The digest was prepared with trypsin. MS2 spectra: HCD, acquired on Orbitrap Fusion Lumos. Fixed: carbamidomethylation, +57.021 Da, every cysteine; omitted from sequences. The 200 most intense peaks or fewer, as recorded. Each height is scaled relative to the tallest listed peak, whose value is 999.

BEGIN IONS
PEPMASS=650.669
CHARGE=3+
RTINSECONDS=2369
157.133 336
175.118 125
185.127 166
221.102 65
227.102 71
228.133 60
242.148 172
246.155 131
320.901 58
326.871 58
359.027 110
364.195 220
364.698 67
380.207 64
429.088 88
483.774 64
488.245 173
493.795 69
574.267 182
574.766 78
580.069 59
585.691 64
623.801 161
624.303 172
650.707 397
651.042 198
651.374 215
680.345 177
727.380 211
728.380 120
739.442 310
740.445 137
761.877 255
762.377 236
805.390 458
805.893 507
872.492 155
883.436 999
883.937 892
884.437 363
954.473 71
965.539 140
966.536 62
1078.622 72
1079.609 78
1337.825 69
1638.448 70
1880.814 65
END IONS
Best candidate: AVGVTYLVGDSEERVEAR (almost certain, 99%)
Mods: none
Explained intensity: 20%
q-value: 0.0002
Observed mass: 1948.985 Da
Residues whose order the peaks leave open: A1-G3, V4-T5, G9-D10, S11-E12, E13-E16
What each peak is: y1 = 175.12; b3 = 228.13; y2 = 246.16; y6^2 = 380.21; y8^2 = 488.25; y10^2 = 574.27; y10^2 13C = 574.77; y11^2 = 623.80; y11^2 13C = 624.30; y12^2 = 680.35; y13^2 = 761.88; y13^2 13C = 762.38